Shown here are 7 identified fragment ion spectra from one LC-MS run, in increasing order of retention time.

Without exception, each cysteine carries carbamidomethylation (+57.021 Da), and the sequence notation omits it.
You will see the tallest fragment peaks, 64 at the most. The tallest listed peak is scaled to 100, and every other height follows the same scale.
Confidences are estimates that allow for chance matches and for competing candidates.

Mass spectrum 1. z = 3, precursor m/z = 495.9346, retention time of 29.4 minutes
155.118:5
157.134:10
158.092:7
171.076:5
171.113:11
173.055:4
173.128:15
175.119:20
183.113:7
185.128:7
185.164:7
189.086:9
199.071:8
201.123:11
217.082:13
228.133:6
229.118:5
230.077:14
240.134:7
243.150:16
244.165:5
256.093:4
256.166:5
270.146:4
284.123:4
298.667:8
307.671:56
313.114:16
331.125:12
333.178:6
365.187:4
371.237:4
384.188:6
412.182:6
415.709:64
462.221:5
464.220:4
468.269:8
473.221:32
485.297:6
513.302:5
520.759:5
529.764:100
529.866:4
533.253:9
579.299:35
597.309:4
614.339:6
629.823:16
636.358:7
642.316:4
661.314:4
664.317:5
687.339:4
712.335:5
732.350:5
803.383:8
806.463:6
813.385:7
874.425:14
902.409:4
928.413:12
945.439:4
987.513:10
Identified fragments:
| m/z | ion |
|---|---|
| 333.178 | y3+ |
| 462.221 | y4+ |
| 533.253 | y5+ |
| 661.314 | y6+ |
| 732.350 | y7+ |
| 803.383 | y8+ |
| 874.425 | y9+ |
| 987.513 | y10+ |
| 171.113 | b2+ |
| 468.269 | b10-H2O++ |
| 597.309 | b13-NH3++ |
Putative peptide: VAAEKLAAAQAEGEK [90%]
Probable second peptide in the scan: GGDTVIDTDEGPRR (3+), giving y1+ 175.119, b3+ 230.077, b4+ 331.125, y4+ 485.297, y5+ 614.339, y8+ 945.439

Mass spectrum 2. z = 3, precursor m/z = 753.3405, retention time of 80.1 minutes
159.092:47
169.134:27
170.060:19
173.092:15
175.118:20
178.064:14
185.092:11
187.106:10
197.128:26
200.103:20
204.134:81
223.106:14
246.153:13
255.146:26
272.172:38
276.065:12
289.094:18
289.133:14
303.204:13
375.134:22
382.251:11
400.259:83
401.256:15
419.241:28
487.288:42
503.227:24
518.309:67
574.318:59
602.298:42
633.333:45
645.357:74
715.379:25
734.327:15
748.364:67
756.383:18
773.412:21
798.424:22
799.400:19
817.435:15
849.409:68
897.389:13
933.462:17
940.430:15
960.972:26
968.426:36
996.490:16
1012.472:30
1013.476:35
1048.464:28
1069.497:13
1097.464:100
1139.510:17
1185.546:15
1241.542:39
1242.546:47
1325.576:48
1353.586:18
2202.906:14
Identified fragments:
| m/z | ion |
|---|---|
| 204.134 | y2+ |
| 303.204 | y3+ |
| 400.259 | y4+ |
| 487.288 | y5+ |
| 574.318 | y6+ |
| 645.357 | y7+ |
| 773.412 | y8+ |
| 933.462 | y9+ |
| 1048.464 | y10+ |
| 734.327 | b5+ |
| 897.389 | b6+ |
| 968.426 | b7+ |
| 1097.464 | b8+ |
| 1325.576 | b10+ |
| 187.106 | y2-NH3+ |
| 756.383 | y8-NH3+ |
| 940.430 | a7+ |
| 169.134 | PV-CO internal |
| 185.092 | SP internal |
| 197.128 | PV internal |
| 200.103 | QA internal |
| 276.065 | DC internal |
| 289.094 | CQ internal |
| 159.092 | imm(W) |
Putative peptide: WFDREYAELDCQASSPVGK [90%]

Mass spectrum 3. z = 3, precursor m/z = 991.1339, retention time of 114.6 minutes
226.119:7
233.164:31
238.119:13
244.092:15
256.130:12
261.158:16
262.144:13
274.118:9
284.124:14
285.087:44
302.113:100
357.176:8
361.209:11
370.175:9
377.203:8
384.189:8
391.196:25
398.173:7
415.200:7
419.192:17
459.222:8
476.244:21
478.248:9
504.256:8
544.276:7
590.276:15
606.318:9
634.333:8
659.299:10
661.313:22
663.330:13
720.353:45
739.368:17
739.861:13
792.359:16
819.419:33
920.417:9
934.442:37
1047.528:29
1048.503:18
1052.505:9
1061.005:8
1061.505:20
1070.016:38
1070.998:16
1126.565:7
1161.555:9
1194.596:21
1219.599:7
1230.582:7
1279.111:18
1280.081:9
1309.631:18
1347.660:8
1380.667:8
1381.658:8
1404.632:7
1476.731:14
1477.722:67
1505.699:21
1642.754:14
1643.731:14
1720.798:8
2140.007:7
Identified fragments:
| m/z | ion |
|---|---|
| 262.144 | y2+ |
| 361.209 | y3+ |
| 476.244 | y4+ |
| 590.276 | y5+ |
| 661.313 | y6+ |
| 792.359 | y7+ |
| 920.417 | y8+ |
| 1161.555 | y10+ |
| 1404.632 | y12+ |
| 1505.699 | y13+ |
| 1642.754 | y14+ |
| 1070.016 | y19++ |
| 1230.582 | y22++ |
| 1279.111 | y23++ |
| 302.113 | b2+ |
| 415.200 | b3+ |
| 1061.005 | y19-H2O++ |
| 1061.505 | y19-NH3++ |
| 274.118 | a2+ |
| 238.119 | PTG-H2O internal |
| 256.130 | PTG internal |
| 357.176 | ENL internal |
| 384.189 | PATN internal |
| 419.192 | PTGY internal |
| 634.333 | PATNLH internal |
Putative peptide: WDLPTGYPATNLHTENLQQMANDVDK [99%]
Probable second peptide in the scan: LFGGEPANFLDVGGGATTEK (2+), giving b2+ 261.158, y3+ 377.203, y7+ 663.330, y8+ 720.353, y9+ 819.419, y15+ 1476.731

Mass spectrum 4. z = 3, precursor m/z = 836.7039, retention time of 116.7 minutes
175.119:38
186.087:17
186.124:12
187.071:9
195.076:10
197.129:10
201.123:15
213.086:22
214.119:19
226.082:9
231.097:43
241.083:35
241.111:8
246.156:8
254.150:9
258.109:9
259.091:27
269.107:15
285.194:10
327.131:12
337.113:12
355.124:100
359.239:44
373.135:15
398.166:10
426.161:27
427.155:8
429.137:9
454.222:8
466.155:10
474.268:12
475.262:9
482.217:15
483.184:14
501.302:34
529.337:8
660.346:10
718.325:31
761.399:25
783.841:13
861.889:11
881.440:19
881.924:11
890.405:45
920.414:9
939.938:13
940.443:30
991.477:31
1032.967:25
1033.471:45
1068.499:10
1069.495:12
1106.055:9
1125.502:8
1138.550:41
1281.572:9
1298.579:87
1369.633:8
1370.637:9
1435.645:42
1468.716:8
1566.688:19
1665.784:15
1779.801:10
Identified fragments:
| m/z | ion |
|---|---|
| 175.119 | y1+ |
| 246.156 | y2+ |
| 359.239 | y3+ |
| 474.268 | y4+ |
| 660.346 | y5+ |
| 761.399 | y6+ |
| 991.477 | y8+ |
| 1138.550 | y9+ |
| 1298.579 | y10+ |
| 1435.645 | y11+ |
| 718.325 | y11++ |
| 1566.688 | y12+ |
| 783.841 | y12++ |
| 861.889 | y14++ |
| 1779.801 | y15+ |
| 890.405 | y15++ |
| 939.938 | y16++ |
| 1032.967 | y18++ |
| 1068.499 | y19++ |
| 1125.502 | y20++ |
| 259.091 | b2+ |
| 373.135 | b3+ |
| 1281.572 | y10-NH3+ |
| 241.083 | b2-H2O+ |
| 355.124 | b3-H2O+ |
| 426.161 | b4-H2O+ |
| 483.184 | b5-H2O+ |
| 231.097 | a2+ |
| 186.087 | NA internal |
| 187.071 | GE internal |
| 214.119 | VGG internal |
| 241.111 | MH-CO internal |
| 258.109 | AGE internal |
| 269.107 | MH internal |
| 429.137 | MHC internal |
| 1033.471 | y18++ M+1 |
Putative peptide: EENAGEVGGVMHCFTETWDIAR [99%]

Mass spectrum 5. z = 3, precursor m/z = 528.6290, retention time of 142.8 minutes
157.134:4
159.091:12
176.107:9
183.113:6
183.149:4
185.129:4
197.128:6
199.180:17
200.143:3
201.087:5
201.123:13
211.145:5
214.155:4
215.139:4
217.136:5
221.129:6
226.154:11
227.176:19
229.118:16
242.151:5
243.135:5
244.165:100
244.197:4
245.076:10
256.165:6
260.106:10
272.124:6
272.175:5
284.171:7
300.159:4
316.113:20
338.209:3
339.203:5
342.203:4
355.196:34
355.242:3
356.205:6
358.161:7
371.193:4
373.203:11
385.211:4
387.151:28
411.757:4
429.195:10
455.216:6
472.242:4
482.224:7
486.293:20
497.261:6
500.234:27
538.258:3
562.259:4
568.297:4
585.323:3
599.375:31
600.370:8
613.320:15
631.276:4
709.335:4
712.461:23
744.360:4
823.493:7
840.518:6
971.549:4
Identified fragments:
| m/z | ion |
|---|---|
| 244.165 | y2+ |
| 373.203 | y3+ |
| 486.293 | y4+ |
| 599.375 | y5+ |
| 712.461 | y6+ |
| 840.518 | y7+ |
| 971.549 | y8+ |
| 229.118 | b2+ |
| 358.161 | b3+ |
| 429.195 | b4+ |
| 500.234 | b5+ |
| 613.320 | b6+ |
| 744.360 | b7+ |
| 226.154 | y2-H2O+ |
| 355.196 | y3-H2O+ |
| 823.493 | y7-NH3+ |
| 411.757 | y7-H2O++ |
| 482.224 | b5-H2O+ |
| 201.123 | a2+ |
| 472.242 | a5+ |
| 585.323 | a6+ |
| 157.134 | AL-CO internal |
| 185.129 | AL internal |
| 199.180 | IL-CO internal |
| 201.087 | EA internal |
| 214.155 | QI-CO internal |
| 215.139 | IE-CO internal |
| 227.176 | IL internal |
| 242.151 | QI internal |
| 243.135 | IE internal |
| 245.076 | DE internal |
| 256.165 | AAL internal |
| 260.106 | MQ internal |
| 272.124 | EAA internal |
| 316.113 | DEA internal |
| 385.211 | EAAL internal |
| 387.151 | DEAA internal |
Putative peptide: LDEAALMQILIEPK [99%]

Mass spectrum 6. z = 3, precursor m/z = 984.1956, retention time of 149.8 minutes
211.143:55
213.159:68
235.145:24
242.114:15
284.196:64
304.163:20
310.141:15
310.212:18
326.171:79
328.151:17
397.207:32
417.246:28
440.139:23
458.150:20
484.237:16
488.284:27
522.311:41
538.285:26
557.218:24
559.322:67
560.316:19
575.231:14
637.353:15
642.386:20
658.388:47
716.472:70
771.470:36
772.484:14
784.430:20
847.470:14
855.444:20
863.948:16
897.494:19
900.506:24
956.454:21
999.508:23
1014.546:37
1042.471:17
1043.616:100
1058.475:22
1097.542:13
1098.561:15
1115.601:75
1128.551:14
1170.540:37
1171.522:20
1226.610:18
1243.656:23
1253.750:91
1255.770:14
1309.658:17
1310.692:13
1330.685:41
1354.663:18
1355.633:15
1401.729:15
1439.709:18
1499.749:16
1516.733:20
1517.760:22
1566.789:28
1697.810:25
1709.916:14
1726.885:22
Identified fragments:
| m/z | ion |
|---|---|
| 310.212 | y5++ |
| 716.472 | y6+ |
| 1043.616 | y9+ |
| 522.311 | y9++ |
| 1253.750 | y11+ |
| 213.159 | b2+ |
| 284.196 | b3+ |
| 1566.789 | b16+ |
| 310.141 | PTE-H2O internal |
| 328.151 | PTE internal |
| 538.285 | PLPTE internal |
| 637.353 | PTEPIV internal |
Putative peptide: IVAIGLNYADHAAEAGMPLPTEPIVFLK [90%]

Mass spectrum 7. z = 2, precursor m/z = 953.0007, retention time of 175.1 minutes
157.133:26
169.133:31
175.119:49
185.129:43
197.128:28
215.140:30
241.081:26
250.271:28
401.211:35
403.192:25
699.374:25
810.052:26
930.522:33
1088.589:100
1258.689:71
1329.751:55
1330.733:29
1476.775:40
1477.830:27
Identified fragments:
| m/z | ion |
|---|---|
| 175.119 | y1+ |
| 930.522 | y9+ |
| 1088.589 | y11+ |
| 1258.689 | y13+ |
| 1329.751 | y14+ |
| 1476.775 | y15+ |
| 241.081 | b2-H2O+ |
| 157.133 | AL-CO internal |
| 185.129 | AL internal |
Putative peptide: EEGIFAGISAAGALCVALR [90%]

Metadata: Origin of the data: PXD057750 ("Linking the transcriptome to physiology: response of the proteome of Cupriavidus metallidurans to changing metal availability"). In terms of species, the sample is from Cupriavidus metallidurans CH34. Recorded for this sample: medium: Tris-buffered mineral salt medium with sodium gluconate. The peptides come from proteins digested with trypsin. Mass spectrometer: Orbitrap Exploris 480. Fragmentation method: HCD.